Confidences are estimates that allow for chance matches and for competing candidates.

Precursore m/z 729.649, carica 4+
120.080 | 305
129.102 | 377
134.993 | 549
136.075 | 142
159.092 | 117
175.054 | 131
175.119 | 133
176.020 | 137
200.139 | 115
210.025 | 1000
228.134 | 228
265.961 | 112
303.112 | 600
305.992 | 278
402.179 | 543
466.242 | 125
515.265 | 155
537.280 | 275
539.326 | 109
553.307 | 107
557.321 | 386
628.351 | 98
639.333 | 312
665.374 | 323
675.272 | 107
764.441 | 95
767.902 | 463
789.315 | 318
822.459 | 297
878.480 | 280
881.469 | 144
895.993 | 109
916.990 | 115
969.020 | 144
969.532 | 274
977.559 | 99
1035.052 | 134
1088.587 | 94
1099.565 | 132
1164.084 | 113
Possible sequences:
  [Carbamyl]-MQVILLDKVANLGSLGDQVNVKAGYAR - probable
Chemical formula: C127H215N37O39S
Monoisotopic mass: 2914.5699 Da
Matched intensity: 48%
Backbone bonds with an ion: 17 of 26
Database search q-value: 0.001
Neutral mass: 2914.567 Da
Peak annotations:
136.08	immonium Y
175.05	b1
175.12	y1
200.14	internal KA
228.13	internal QV
303.11	b2
402.18	b3
466.24	y4
515.27	b4
537.28	y5
553.31	y10²⁺
628.35	b5
639.33	y12²⁺
665.37	y6
764.44	y7
767.90	y15²⁺
878.48	y8
881.47	y17²⁺
916.99	y18²⁺
977.56	y9
1088.59	y10-NH3

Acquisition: Proteins were cut into peptides with trypsin. Data acquired on Q Exactive Plus.